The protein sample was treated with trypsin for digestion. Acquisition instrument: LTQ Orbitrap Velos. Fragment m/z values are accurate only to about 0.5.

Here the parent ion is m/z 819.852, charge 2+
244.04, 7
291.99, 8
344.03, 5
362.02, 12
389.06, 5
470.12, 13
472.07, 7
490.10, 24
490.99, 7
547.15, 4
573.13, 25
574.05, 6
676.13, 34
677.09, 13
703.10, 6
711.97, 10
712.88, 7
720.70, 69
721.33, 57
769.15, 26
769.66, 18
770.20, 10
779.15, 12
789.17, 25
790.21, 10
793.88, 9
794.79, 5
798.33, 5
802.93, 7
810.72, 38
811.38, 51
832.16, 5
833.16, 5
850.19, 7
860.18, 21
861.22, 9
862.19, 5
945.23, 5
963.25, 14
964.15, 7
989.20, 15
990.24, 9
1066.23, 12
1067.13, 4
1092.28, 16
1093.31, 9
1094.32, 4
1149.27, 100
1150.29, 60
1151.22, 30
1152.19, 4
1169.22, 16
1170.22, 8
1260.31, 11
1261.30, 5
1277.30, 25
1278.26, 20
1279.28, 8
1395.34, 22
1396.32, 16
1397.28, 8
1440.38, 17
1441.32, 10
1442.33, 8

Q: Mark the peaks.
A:
244.04 → y2 +PK
470.12 → y4 +PE
573.13 → y5 +C
676.13 → y6 +C
789.17 → y7 +L
860.18 → y8 +A
989.20 → y9 +E
1092.28 → y10 +C
1149.27 → y11 +G
1277.30 → y12 +Q
1440.38 → y13 +Y
720.70 → y13++
769.15 → y14++ +P
362.02 → b3 +TPY
490.10 → b4 +Q
547.15 → b5 +G
779.15 → b7 +CE
850.19 → b8 +A
963.25 → b9 +L
1066.23 → b10 +C
1169.22 → b11 +C
1395.34 → b13 +PE
1260.31 → y12-NH3
344.03 → b3-H2O
472.07 → b4-H2O
832.16 → b8-H2O
833.16 → b8-NH3
945.23 → b9-H2O
810.72 → parent-H2O++
490.99 → b4 iso1
574.05 → y5 iso1
677.09 → y6 iso1
790.21 → y7 iso1
861.22 → y8 iso1
964.15 → b9 iso1
990.24 → y9 iso1
1067.13 → b10 iso1
1093.31 → y10 iso1
1150.29 → y11 iso1
1170.22 → b11 iso1
1261.30 → y12-NH3 iso1
1278.26 → y12 iso1
1396.32 → b13 iso1
1441.32 → y13 iso1

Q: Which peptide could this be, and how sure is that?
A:
- TPYQGCEALCCPEPK [high]

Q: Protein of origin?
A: C4b-binding protein alpha chain (C4BPA, P04003), residues 355 to 369.

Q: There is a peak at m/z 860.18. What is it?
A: m/z 860.18 is due to y8, that is, the last 8 residues (ALCCPEPK), charge 1+.

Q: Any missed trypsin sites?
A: Zero.

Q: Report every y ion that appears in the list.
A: y2, y4, y5, y6, y7, y8, y9, y10, y11, y12, y13 and y14.